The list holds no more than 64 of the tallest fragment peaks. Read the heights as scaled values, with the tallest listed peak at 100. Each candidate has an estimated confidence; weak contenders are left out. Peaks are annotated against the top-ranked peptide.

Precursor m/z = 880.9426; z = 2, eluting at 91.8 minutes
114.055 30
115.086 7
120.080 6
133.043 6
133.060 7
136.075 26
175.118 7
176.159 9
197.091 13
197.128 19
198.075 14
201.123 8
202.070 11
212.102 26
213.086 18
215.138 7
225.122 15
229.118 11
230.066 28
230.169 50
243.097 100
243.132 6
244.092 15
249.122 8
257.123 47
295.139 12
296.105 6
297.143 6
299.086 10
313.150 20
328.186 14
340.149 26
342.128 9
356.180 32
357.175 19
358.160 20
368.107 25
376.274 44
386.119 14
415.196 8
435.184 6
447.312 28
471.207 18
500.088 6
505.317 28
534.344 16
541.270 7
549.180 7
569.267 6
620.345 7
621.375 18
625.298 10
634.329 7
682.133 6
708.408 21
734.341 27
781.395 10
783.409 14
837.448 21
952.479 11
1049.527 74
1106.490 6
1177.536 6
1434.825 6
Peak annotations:
* 376.274 = y1
* 447.312 = y2
* 534.344 = y3
* 621.375 = y4
* 708.408 = y5
* 837.448 = y6
* 952.479 = y7
* 1049.527 = y8
* 114.055 = b1
* 243.097 = b2
* 356.180 = b3
* 471.207 = b4
* 328.186 = a3
* 340.149 = internal ELD-H2O
* 342.128 = internal PDE
* 357.175 = internal LDQ
* 358.160 = internal ELD
* 230.169 = tag ion
Possible peptides:
  [+42.0106]-AELDQLPDESSSAK[+229.1629] - 0.99
Molecular formula: C71[13C]4H122N17[15N]O30
Precursor error: +1.6 ppm
Matched intensity: 49%
Bonds covered: 12 of 13
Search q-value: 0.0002
Taxon: Homo sapiens
Stretches of unproven order: Q5-L6

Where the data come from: Derived from Homo sapiens. Conditions of this sample: strain: KKU-213; material: biliary tract cancer cells; extract: whole proteome. Cleaved with trypsin. Source instrument: Q Exactive.